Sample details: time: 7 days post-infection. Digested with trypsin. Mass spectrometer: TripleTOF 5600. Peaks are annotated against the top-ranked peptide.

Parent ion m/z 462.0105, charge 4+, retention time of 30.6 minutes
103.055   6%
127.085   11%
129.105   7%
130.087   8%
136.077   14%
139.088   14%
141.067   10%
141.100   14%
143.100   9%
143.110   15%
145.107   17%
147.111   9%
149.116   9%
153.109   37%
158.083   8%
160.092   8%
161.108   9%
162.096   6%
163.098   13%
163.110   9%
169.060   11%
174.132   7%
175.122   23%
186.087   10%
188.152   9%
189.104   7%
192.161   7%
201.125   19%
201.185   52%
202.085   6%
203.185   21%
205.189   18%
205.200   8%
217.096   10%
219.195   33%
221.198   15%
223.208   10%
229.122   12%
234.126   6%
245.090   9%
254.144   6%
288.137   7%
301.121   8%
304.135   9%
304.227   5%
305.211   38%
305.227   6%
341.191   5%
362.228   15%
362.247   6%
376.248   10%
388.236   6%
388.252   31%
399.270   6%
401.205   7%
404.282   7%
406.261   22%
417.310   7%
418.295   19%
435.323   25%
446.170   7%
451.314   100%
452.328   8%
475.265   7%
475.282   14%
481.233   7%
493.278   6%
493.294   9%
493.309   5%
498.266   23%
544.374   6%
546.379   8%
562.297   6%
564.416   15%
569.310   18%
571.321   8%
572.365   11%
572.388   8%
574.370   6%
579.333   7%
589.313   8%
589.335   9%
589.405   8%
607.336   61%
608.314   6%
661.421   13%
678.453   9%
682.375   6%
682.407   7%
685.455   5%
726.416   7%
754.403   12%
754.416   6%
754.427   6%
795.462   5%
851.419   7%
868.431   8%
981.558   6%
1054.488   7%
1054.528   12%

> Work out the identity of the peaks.
305.211 is whole tag; 406.261 is b1; 451.314 is y1; 475.282 is b2-H2O; 493.294 is b2; 579.333 is a3; 589.335 is b3-H2O; 607.336 is b3; 661.421 is y3-NH3; 678.453 is y3; 754.403 is b4; 851.419 is b5-NH3; 868.431 is b5; 1054.528 is b7

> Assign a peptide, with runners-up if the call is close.
(itraq8)-TSNFNADINLK(itraq8)
Reliability: firm

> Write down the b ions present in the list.
b1, b2, b3, b4, b5 and b7.

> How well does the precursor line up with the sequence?
The calculated value is m/z 462.0136, and the resulting error is -6.7 ppm.